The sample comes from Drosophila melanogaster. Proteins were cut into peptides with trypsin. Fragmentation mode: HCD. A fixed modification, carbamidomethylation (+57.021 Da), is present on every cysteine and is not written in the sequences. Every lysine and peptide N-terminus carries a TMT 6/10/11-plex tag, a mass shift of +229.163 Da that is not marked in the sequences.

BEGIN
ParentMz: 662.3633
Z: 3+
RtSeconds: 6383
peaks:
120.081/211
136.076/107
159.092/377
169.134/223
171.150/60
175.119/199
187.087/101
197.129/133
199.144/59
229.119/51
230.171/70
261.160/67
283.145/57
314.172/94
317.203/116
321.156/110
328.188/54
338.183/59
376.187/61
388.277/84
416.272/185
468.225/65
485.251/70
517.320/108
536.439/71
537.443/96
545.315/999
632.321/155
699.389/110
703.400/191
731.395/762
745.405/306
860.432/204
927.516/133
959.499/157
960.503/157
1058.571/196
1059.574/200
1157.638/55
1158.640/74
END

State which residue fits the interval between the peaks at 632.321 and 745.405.
The match is leucine or isoleucine (L/I): gap 113.084, residue mass 113.084.

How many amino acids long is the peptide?
Its length is 14 residues.

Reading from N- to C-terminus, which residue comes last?
Residue: arginine (R).

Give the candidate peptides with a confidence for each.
{"SVEWPVVVDLFFYR": "99%"}

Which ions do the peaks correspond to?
[(120.08, "immonium F"), (136.08, "immonium Y"), (159.09, "immonium W"), (169.13, "PV-CO internal"), (171.15, "VV-CO internal"), (175.12, "y(1)+"), (197.13, "PV internal"), (199.14, "VV internal"), (229.12, "VE internal"), (230.17, "whole tag"), (261.16, "LF internal"), (314.17, "VVD internal"), (317.20, "b(1)+"), (321.16, "y(2)-NH3+"), (328.19, "VDL internal"), (338.18, "y(2)+"), (376.19, "DLF internal"), (388.28, "a(2)+"), (416.27, "b(2)+"), (468.23, "y(3)-NH3+"), (485.25, "y(3)+"), (517.32, "a(3)+"), (545.32, "b(3)+"), (632.32, "y(4)+"), (703.40, "a(4)+"), (731.40, "b(4)+"), (745.41, "y(5)+"), (860.43, "y(6)+"), (927.52, "b(6)+"), (959.50, "y(7)+"), (960.50, "y(7)+ isotope"), (1058.57, "y(8)+"), (1059.57, "y(8)+ isotope"), (1157.64, "y(9)+"), (1158.64, "y(9)+ isotope")]

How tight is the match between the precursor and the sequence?
We calculate m/z 662.3627, so the error is +1.0 ppm.

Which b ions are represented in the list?
b1, b2, b3, b4 and b6.

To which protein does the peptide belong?
Small ribosomal subunit protein uS2 (sta, P38979), residues 192 to 205; the same sequence is also encoded elsewhere (other genes: 1).

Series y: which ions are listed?
y1, y2, y3, y4, y5, y6, y7, y8 and y9.